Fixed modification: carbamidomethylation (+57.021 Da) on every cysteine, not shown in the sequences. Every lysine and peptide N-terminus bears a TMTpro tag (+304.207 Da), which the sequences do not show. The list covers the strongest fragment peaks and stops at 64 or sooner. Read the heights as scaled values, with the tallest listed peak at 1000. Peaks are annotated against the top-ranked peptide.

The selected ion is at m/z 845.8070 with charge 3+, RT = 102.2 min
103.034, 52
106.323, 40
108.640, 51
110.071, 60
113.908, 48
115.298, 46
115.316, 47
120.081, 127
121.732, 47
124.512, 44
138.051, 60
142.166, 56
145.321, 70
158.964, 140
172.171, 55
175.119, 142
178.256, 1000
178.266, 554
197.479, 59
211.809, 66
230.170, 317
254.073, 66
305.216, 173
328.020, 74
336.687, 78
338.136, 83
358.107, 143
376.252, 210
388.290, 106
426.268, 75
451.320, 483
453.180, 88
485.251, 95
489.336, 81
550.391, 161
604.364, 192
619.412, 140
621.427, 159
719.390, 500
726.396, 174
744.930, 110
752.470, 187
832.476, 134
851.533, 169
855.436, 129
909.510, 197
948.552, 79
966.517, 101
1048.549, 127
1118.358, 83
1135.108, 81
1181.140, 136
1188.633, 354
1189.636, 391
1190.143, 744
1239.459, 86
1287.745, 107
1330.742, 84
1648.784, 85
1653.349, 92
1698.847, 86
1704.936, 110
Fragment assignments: 175.119 is y1; 485.251 is y3; 726.396 is y5; 855.436 is y6; 1287.745 is y7; 966.517 is y13(2+); 376.252 is b1; 489.336 is b2; 604.364 is b3; 719.390 is b4; 832.476 is b5; 1048.549 is b7; 1181.140 is b15(2+); 120.081 is Imm-F; 305.216 is cleaved tag
Proposed sequence: ALDDISESIKELQFYR - high, 99%
Modified residues: only the fixed ones
Molecular formula: C102[13C]14H185N23[15N]4O35
Error: +4.5 ppm
Share of listed intensity explained: 25%
Bonds covered: 11 of 15
Protein match: Oligoribonuclease, mitochondrial (Rexo2, Q9D8S4)
Residues: 196-211
Protein's organism: Mus musculus
Order not fixed by the main ion series: S6-E7, S8-I9, L12-Q13, F14-Y15

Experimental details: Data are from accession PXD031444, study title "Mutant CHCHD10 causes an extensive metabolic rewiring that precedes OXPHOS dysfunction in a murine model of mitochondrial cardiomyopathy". Species: Mus musculus. The sample: material: heart. Protein cleavage by trypsin. Which instrument and fragmentation? Orbitrap Fusion Lumos and HCD.